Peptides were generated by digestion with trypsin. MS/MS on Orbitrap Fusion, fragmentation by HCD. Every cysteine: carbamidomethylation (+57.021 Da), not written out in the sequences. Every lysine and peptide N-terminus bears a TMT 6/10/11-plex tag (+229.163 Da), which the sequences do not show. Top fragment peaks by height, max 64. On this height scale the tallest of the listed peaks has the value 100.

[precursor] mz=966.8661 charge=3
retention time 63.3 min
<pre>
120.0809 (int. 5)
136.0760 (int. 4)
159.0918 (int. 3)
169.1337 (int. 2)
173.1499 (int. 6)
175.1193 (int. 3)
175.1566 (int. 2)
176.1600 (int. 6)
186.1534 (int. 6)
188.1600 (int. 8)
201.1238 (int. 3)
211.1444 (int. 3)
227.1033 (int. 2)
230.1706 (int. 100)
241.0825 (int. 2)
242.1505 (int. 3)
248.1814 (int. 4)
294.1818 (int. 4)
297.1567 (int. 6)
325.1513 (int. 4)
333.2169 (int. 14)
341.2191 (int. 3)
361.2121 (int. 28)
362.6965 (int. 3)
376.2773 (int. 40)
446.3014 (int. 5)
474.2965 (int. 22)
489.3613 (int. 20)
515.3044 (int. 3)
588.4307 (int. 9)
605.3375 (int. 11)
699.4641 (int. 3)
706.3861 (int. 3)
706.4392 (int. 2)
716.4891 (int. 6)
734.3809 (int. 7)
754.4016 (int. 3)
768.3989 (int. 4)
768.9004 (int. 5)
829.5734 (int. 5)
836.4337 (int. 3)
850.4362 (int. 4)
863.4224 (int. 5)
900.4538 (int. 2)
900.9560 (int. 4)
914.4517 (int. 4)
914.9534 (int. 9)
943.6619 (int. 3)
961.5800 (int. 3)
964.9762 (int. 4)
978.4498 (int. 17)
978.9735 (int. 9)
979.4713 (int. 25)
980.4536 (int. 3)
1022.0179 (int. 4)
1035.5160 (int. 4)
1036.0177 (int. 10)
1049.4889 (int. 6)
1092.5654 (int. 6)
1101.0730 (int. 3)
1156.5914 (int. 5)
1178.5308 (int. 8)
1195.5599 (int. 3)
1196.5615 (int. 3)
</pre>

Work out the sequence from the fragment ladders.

The neutral mass calculated from the precursor m/z 966.8661 and charge 3+ is 2897.576 Da.

Take water plus a proton (19.018) as the start and read the y series from the C-terminus:
y1 376.2773: +357.2595 = K(+229.16)
y2 489.3613: +113.0840 = L/I
y3 588.4307: +99.0694 = V
y4 716.4891: +128.0584 = Q
y5 829.5734: +113.0843 = L/I
Remainder from the last y ion to MH+: 2069.01 = an open gap

b ions: N-terminus first, starting mass one proton (1.007):
b1 361.2121: +360.2048 = M with the terminal +229.16
b2 474.2965: +113.0844 = L/I
b3 605.3375: +131.0410 = M
b4 734.3809: +129.0434 = E
b5 863.4224: +129.0415 = E
b6 978.4498: +115.0274 = D
b7 1049.4889: +71.0391 = A
b8 1178.5308: +129.0419 = E

From b 1178.5308, y 829.5734 and the neutral mass: 891.49 = an open gap

From these steps alone: MLMEEDAE[891.49 Da]LQVLK. Any L could be I.

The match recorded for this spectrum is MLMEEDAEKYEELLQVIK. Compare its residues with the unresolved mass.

The gap of 891.49 is K(+229.16)YEEL, calculated 891.490.
The peptide's calculated mass is 2897.574 Da.

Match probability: 0.99
Fragment assignments: 230.17 tag ion, 376.28 y1, 361.21 b1, 474.30 b2, 489.36 y2, 978.45 b6, 333.22 a1, 605.34 b3, 914.95 b11++ M+1, 588.43 y3, 978.97 b12++, 1178.53 b8, 734.38 b4, 716.49 y4, 1049.49 b7, 863.42 b5, 446.30 a2, 768.90 b9++ M+1, 829.57 y5, 914.45 b11++, 1035.52 b13++, 768.40 b9++, 136.08 imm Y, 242.15 int(LQ), 706.39 a4, 699.46 y4-NH3, 341.22 int(LQV)